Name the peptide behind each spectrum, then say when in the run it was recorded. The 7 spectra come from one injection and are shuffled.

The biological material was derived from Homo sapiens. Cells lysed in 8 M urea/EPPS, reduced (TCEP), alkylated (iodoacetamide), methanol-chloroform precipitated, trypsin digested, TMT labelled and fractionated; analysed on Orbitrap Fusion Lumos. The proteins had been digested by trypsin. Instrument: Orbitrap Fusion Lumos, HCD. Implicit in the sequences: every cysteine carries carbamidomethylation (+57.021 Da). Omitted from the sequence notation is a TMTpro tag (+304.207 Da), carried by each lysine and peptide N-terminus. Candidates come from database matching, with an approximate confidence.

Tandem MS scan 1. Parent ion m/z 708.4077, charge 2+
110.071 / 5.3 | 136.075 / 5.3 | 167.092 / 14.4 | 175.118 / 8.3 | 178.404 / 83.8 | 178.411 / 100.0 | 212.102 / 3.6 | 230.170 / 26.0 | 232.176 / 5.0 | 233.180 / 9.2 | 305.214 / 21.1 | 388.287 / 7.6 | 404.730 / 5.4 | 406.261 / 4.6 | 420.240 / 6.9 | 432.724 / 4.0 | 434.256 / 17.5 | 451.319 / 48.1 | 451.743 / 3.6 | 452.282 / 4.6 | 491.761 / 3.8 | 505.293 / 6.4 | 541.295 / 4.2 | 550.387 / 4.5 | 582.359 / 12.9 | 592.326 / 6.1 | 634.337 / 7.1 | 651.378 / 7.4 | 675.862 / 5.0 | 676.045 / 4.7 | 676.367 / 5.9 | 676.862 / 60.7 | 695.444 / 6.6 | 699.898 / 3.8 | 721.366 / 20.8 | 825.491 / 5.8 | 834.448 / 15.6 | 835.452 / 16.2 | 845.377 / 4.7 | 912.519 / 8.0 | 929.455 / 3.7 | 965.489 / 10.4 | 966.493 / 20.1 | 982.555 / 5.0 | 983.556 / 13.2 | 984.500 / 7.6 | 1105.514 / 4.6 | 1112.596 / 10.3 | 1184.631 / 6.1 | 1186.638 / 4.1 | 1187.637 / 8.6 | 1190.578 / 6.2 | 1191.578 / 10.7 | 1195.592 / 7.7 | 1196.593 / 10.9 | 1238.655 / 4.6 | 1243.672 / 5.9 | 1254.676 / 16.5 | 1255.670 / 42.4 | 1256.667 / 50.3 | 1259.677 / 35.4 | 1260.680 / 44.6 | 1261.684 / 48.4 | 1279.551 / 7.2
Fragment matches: 305.214 tag ion, 406.261 a1, 434.256 b1, 451.319 y1, 505.293 b2, 582.359 y2, 592.326 b3, 695.444 y3, 699.898 parent-NH3++, 721.366 b4, 834.448 b5, 835.452 b5 M+1, 965.489 b6, 982.555 y6
Candidate peptides:
1) EASEIMK	confident, 99%
Recorded at 23.7 min

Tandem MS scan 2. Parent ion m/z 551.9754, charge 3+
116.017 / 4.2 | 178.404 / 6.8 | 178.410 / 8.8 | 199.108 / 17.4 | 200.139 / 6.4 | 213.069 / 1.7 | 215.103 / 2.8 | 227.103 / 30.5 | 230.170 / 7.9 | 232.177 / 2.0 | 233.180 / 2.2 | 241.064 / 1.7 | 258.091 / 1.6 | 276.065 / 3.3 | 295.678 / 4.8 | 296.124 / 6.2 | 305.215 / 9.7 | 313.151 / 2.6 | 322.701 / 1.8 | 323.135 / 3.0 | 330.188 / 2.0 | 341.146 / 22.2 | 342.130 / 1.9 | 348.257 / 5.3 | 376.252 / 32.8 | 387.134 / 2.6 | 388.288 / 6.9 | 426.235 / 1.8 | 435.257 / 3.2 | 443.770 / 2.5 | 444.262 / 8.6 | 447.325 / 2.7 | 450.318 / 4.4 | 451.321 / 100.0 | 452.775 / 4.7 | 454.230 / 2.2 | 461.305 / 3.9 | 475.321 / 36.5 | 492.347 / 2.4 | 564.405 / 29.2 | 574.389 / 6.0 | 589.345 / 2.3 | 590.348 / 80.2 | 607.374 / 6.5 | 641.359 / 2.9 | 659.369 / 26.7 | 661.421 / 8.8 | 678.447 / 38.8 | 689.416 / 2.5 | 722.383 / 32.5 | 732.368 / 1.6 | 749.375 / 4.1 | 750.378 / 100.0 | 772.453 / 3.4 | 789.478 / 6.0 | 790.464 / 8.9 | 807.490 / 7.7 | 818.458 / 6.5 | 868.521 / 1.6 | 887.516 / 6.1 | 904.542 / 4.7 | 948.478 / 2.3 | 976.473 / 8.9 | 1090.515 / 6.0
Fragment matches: 199.108 int. PE-CO, 215.103 int. VD, 227.103 int. PE, 258.091 int. CP, 276.065 int. DC, 305.215 tag ion, 323.135 int. PEN-H2O, 341.146 int. PEN, 348.257 a1, 376.252 b1, 387.134 int. CPE, 443.770 y5-H2O++, 444.262 y5-NH3++, 447.325 a2, 451.321 y1, 452.775 y5++, 454.230 int. PENI, 475.321 b2, 564.405 y2, 590.348 b3, 661.421 y3-NH3, 678.447 y3, 722.383 a4, 732.368 b4-H2O, 750.378 b4, 789.478 y4-H2O, 790.464 y4-NH3, 807.490 y4, 887.516 y5-NH3, 904.542 y5, 948.478 a6, 976.473 b6, 1090.515 b7
Candidate peptides:
1) AVDCPENIK	confident, 99%
Recorded at 22.5 min

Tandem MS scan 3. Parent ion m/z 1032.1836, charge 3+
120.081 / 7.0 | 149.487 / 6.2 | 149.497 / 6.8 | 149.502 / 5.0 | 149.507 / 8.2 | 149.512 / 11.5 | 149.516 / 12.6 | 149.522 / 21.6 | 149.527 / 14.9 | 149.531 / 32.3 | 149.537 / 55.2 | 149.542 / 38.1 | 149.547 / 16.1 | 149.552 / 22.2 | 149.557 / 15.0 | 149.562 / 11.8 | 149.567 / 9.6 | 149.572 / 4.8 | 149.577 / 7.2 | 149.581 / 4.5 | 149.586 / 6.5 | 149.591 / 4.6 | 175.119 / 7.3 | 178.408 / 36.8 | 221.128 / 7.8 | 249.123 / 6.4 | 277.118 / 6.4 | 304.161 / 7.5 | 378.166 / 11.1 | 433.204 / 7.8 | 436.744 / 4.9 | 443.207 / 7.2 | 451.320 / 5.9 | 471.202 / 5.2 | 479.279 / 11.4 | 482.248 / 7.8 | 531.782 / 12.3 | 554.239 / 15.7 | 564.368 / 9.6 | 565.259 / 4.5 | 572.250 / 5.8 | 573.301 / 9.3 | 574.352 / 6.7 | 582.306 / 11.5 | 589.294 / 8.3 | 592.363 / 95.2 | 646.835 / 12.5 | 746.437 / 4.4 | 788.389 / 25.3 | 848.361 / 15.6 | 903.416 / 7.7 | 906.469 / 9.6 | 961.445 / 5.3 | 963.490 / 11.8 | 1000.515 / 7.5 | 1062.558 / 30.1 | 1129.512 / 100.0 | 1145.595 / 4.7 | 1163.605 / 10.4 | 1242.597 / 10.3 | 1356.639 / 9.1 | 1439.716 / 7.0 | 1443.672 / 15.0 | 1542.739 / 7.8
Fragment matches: 120.081 immonium F, 175.119 y1, 221.128 int. TF-CO, 249.123 int. TF, 277.118 int. FE, 304.161 y2, 378.166 int. TFE, 433.204 y3, 443.207 y8-H2O++, 471.202 int. PGCGV, 479.279 b2, 564.368 a3, 565.259 y10++, 572.250 int. PGCGVT, 574.352 b3-H2O, 589.294 y5, 592.363 b3, 746.437 b5, 788.389 y7, 903.416 y8, 906.469 b6, 963.490 b7, 1062.558 b8, 1129.512 y10, 1145.595 b9-H2O, 1163.605 b9, 1242.597 y11, 1356.639 y12, 1439.716 b11, 1443.672 y13, 1542.739 y14
Candidate peptides:
1) SSIPGCGVTFEIVSNIPEDAQGVEER	confident, 99%
Recorded at 79.5 min

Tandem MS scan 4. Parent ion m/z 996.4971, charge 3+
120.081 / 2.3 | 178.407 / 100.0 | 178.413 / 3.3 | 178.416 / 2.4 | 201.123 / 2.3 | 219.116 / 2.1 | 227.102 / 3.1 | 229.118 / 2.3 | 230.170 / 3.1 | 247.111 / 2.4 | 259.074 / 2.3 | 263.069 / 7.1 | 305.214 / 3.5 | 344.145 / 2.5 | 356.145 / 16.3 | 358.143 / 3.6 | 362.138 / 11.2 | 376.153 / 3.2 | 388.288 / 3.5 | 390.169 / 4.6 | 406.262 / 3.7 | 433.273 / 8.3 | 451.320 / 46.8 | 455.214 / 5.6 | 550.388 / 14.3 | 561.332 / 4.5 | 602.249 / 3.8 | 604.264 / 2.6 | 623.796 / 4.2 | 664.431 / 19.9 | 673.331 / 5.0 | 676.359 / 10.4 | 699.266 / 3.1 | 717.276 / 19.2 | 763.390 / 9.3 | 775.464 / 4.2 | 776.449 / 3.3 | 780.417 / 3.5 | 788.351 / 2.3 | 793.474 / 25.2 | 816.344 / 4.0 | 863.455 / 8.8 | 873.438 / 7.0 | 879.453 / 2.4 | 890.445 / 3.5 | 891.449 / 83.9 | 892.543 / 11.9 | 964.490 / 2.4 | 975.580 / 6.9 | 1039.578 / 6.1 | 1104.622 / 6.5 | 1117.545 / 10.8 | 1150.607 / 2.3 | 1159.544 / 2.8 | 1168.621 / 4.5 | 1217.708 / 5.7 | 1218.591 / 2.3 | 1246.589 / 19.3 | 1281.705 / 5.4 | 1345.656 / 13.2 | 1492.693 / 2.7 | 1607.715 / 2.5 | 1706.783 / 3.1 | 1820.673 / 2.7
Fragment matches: 201.123 int. EV-CO, 219.116 int. VM(+15.99)-CO, 227.102 int. PE, 229.118 int. EV, 247.111 int. VM(+15.99), 263.069 int. M(+15.99)D, 305.214 tag ion, 356.145 int. PEE, 358.143 int. EVM(+15.99)-H2O, 362.138 int. VM(+15.99)D, 376.153 int. EVM(+15.99), 390.169 int. LEM(+15.99), 433.273 b1, 451.320 y1, 455.214 int. PEEV, 550.388 y2, 561.332 b2, 602.249 int. PEEVM(+15.99), 664.431 y3, 676.359 b3, 717.276 int. PEEVM(+15.99)D, 763.390 b4, 775.464 y4-H2O, 776.449 y4-NH3, 793.474 y4, 863.455 a5, 873.438 b5-H2O, 891.449 b5, 892.543 y5, 975.580 y6-CH4SO, 1039.578 y6, 1104.622 y7-CH4SO, 1117.545 b7, 1150.607 y7-H2O, 1168.621 y7, 1217.708 y8-CH4SO, 1218.591 a8, 1246.589 b8, 1281.705 y8, 1345.656 b9, 1492.693 b10, 1607.715 b11, 1706.783 b12
Candidate peptides:
1) QQDSQPEEVM(+15.99)DVLEM(+15.99)VENVK	confident, 99%
Recorded at 77.8 min

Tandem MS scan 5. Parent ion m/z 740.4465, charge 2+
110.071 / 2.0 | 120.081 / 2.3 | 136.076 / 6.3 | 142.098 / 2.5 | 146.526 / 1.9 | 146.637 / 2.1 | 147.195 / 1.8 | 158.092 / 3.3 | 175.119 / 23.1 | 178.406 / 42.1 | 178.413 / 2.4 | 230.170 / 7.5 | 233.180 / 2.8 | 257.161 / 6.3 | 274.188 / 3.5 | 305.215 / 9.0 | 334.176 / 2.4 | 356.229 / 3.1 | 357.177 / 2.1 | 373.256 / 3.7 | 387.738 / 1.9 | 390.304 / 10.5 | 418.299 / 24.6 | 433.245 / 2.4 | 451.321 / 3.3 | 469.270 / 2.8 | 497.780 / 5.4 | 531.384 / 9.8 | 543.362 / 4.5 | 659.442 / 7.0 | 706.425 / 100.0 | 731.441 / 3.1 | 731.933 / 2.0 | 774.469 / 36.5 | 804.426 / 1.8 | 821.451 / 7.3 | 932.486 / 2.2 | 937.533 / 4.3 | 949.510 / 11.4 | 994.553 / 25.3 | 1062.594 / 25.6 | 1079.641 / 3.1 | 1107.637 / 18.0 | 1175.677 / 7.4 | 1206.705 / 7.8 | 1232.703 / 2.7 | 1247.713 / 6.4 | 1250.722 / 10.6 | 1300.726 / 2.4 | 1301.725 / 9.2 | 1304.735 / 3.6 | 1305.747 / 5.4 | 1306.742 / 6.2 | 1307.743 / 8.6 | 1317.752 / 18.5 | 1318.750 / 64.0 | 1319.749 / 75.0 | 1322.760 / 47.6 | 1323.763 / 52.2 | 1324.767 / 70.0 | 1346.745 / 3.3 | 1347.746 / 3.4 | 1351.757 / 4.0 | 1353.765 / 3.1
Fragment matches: 136.076 immonium Y, 158.092 y1-NH3, 175.119 y1, 257.161 y2-NH3, 274.188 y2, 305.215 tag ion, 334.176 int. YGL, 356.229 y3-NH3, 357.177 int. LQD, 373.256 y3, 390.304 a1, 418.299 b1, 433.245 int. YGLV, 531.384 b2, 543.362 y5, 659.442 b3, 706.425 y6, 731.441 parent-H2O++, 731.933 parent-NH3++, 774.469 b4, 804.426 y7-NH3, 821.451 y7, 932.486 y8-NH3, 937.533 b5, 949.510 y8, 994.553 b6, 1062.594 y9, 1079.641 a7, 1107.637 b7, 1206.705 b8
Candidate peptides:
1) LLQDYGLVVR	confident, 99%
Recorded at 65.9 min

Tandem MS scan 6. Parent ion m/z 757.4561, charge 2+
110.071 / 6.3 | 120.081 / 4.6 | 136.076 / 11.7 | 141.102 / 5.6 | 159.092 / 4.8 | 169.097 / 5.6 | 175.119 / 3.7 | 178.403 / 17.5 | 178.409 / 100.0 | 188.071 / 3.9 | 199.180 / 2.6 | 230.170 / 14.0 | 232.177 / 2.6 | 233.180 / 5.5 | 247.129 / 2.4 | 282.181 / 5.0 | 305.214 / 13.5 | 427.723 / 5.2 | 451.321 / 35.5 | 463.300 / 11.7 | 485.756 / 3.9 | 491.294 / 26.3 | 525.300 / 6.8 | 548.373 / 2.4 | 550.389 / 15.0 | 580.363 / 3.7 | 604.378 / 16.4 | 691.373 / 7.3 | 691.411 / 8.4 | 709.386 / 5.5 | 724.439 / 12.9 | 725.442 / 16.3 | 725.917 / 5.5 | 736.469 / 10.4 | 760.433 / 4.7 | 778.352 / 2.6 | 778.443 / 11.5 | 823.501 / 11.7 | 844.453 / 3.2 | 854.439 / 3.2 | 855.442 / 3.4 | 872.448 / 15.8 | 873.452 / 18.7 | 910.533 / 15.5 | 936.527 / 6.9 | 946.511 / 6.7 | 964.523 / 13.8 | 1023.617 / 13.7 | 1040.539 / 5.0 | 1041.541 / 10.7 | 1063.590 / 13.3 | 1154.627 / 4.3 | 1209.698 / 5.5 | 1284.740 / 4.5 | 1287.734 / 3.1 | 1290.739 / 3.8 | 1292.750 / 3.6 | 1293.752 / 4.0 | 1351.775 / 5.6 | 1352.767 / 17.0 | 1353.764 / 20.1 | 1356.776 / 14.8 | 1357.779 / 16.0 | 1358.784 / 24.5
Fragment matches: 159.092 immonium W, 305.214 tag ion, 451.321 y1, 463.300 a1, 491.294 b1, 550.389 y2, 604.378 b2, 691.411 b3, 736.469 y3, 760.433 b4-H2O, 778.443 b4, 823.501 y4, 910.533 y5, 936.527 a5, 946.511 b5-H2O, 964.523 b5, 1023.617 y6, 1063.590 b6
Candidate peptides:
1) WLSSWVK	confident, 99%
Recorded at 74.7 min

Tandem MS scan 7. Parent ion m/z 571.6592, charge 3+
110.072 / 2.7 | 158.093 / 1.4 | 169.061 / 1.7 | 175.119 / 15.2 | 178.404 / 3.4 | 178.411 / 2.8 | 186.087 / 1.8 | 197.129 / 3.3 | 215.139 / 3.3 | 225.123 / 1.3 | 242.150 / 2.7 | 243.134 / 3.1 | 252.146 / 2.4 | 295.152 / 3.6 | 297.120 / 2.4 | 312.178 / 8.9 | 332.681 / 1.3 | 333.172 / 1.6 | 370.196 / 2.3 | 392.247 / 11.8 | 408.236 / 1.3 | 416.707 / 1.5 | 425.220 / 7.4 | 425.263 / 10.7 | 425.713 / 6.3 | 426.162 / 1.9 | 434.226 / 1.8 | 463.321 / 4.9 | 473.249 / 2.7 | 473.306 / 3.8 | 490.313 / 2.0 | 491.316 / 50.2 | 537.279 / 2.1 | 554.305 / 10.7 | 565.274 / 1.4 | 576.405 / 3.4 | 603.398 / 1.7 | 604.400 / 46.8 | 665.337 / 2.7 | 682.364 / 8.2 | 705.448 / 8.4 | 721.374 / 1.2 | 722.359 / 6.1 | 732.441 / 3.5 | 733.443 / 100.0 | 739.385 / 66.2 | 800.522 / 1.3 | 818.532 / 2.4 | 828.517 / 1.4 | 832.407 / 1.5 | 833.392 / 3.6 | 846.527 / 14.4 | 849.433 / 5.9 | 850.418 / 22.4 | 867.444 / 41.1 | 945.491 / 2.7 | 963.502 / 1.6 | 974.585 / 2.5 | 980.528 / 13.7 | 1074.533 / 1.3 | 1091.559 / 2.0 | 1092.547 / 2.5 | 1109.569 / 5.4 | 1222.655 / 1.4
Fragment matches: 110.072 immonium H, 158.093 y1-NH3, 175.119 y1, 186.087 int. QG, 215.139 int. LE-CO, 225.123 int. LE-H2O, 242.150 int. IQ, 243.134 int. LE, 295.152 y2-NH3, 312.178 y2, 332.681 y5-H2O++, 333.172 y5-NH3++, 370.196 y6++, 392.247 b1, 408.236 y3-NH3, 425.220 y7-H2O++, 425.263 y3, 425.713 y7-NH3++, 434.226 y7++, 463.321 a2, 473.306 b2-H2O, 491.316 b2, 537.279 y4-NH3, 554.305 y4, 576.405 a3, 604.400 b3, 665.337 y5-NH3, 682.364 y5, 705.448 a4, 721.374 y6-H2O, 722.359 y6-NH3, 733.443 b4, 739.385 y6, 818.532 a5, 828.517 b5-H2O, 846.527 b5, 849.433 y7-H2O, 850.418 y7-NH3, 867.444 y7, 963.502 y8-NH3, 974.585 b6, 980.528 y8, 1091.559 y9-H2O, 1092.547 y9-NH3, 1109.569 y9, 1222.655 y10
Candidate peptides:
1) SVLEIQGQELHR	confident, 99%
Recorded at 29.0 min